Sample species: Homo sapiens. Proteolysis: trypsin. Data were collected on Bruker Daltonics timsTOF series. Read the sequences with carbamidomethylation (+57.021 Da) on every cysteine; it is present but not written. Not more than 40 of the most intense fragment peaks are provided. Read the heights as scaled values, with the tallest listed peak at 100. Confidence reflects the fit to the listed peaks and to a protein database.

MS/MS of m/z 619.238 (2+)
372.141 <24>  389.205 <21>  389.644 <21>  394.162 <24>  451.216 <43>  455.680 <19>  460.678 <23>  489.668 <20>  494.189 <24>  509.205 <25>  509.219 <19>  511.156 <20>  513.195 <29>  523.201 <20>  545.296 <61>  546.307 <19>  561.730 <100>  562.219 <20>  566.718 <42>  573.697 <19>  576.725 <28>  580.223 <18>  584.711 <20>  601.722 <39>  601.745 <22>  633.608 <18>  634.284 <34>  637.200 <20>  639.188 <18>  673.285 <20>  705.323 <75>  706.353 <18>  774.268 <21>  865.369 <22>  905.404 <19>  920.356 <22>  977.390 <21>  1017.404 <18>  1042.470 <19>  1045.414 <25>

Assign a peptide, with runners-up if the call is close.
DPCCCRPVSS (confidence 99%)

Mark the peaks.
[(389.205, "y4"), (545.296, "y5"), (705.323, "y6"), (865.369, "y7"), (513.195, "y8^2"), (561.730, "y9^2"), (1045.414, "b8"), (523.201, "b8^2"), (566.718, "b9^2"), (1017.404, "a8"), (637.200, "CCCR internal")]